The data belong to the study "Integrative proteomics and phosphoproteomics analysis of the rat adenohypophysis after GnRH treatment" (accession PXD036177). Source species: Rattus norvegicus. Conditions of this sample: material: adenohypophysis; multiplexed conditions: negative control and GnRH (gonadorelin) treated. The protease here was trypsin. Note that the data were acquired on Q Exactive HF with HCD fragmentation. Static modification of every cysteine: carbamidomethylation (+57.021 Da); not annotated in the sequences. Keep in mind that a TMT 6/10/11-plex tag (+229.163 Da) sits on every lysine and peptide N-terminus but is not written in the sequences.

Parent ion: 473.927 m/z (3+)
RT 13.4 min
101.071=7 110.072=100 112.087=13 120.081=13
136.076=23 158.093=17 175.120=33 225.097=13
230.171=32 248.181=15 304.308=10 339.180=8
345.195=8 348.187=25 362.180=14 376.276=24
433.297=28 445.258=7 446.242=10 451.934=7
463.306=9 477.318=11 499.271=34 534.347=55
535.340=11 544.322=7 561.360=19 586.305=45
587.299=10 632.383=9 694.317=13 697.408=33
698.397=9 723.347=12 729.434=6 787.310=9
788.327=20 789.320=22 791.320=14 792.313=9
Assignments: 110.072 [imm(H)]; 136.076 [imm(Y)]; 225.097 [internal SH]; 230.171 [whole tag]; 362.180 [b5++]; 376.276 [y1]; 477.318 [y2]; 499.271 [b3]; 534.347 [y3]; 586.305 [b4]; 697.408 [y4]
Possible sequences:
* GPDSHYGTK (prob. 99%)
Modified residues: only the fixed ones; Molecular formula: C57[13C]8H100N14[15N]2O19; Calculated mass: 1418.7560 Da; Backbone bonds with an ion: 6 of 8; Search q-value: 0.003; Observed mass: 1418.759 Da; Residues the ladder does not order: G1-D3